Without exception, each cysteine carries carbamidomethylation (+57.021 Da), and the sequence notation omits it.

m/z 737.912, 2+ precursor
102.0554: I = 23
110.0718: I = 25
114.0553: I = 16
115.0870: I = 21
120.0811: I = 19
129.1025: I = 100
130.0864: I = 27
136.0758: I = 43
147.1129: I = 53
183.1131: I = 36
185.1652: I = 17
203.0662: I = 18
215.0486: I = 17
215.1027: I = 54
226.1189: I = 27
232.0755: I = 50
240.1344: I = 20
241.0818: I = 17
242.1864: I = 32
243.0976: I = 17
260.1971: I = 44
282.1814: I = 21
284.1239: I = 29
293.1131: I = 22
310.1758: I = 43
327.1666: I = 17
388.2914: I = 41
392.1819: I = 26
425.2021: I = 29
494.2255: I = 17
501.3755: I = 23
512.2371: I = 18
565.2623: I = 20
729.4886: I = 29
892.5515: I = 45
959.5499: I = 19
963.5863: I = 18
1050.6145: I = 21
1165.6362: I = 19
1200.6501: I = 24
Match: (-17.03)-QVVDSAYEVIKLK
ID confidence: 99%
Competing matches: none in contention
Modifications: cyclisation to pyroglutamate on the N-terminus
Share of listed intensity explained: 71%
Backbone bonds with an ion: 9 of 12
From protein: L-lactate dehydrogenase A chain (Ldha, P06151)
Residues: 233-245
Organism: Mus musculus
Precursor neutral mass: 1473.809 Da
Order not shown by the fragments: Q1-V3, E8-V9
Annotated peaks:
102.0554 immonium E
129.1025 y_1-H2O
130.0864 y_1-NH3
136.0758 immonium Y
147.1129 y_1
183.1131 a_2
203.0662 internal DS
215.1027 internal VD
242.1864 y_2-H2O
260.1971 y_2
282.1814 a_3
293.1131 internal YE
310.1758 b_3
388.2914 y_3
392.1819 internal YEV
425.2021 b_4
494.2255 b_5-H2O
501.3755 y_4
512.2371 b_5
565.2623 b_6-H2O
729.4886 y_6
892.5515 y_7
963.5863 y_8
1050.6145 y_9
1165.6362 y_10

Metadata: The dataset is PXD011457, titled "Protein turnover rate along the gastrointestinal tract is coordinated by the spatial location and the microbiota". This one is from Mus musculus. Conditions of this sample: fraction: SAX fraction pH 11. Proteins were cut into peptides with trypsin. The spectra were recorded with HCD fragmentation.